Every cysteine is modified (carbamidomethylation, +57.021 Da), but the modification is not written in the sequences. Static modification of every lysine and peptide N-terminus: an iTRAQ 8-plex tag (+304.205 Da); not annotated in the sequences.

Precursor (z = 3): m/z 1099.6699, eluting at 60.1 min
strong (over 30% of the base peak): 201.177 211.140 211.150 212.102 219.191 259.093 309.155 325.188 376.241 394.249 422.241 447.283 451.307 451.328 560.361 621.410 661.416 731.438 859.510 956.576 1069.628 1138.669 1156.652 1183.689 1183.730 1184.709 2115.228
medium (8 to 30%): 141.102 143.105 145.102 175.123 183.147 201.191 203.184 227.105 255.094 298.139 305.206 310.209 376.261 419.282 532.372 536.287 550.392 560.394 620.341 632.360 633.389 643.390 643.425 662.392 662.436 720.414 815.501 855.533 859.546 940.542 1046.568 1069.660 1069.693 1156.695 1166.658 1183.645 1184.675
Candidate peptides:
1. AALTPTPLNPPNLPLVLNSITSFAVK (confidence 90%)
Modifications: only the fixed ones; Monoisotopic mass: 3295.9369 Da; Bond coverage: 10 of 25; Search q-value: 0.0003; From protein: Tyrosinase copper-binding domain-containing protein (Ahy_B03g063277, A0A444ZWV1); Position in protein: 433-458; Neutral mass: 3295.988 Da
Fragment matches:
m/z 309.155: int NPP
m/z 325.188: int PLN
m/z 376.241: y4-NH3^2
m/z 422.241: int PLNP
m/z 447.283: b2
m/z 532.372: a3
m/z 550.392: y2
m/z 560.361: b3
m/z 620.341: int PTPLNP
m/z 661.416: b4
m/z 855.533: y5
m/z 859.510: b6
m/z 956.576: b7
m/z 1069.660: b8
m/z 1138.669: y8-H2O
m/z 1156.695: y8
m/z 1166.658: b9-NH3
m/z 1183.689: b9

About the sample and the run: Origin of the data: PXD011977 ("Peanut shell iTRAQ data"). Sample species: Arachis hypogaea. Sample conditions: run type: fraction series; material: shell; extract: high-pH reversed-phase peptide fraction; itraq channels: mixed treatment conditions. The enzyme used for digestion was trypsin. The instrument was TripleTOF 5600.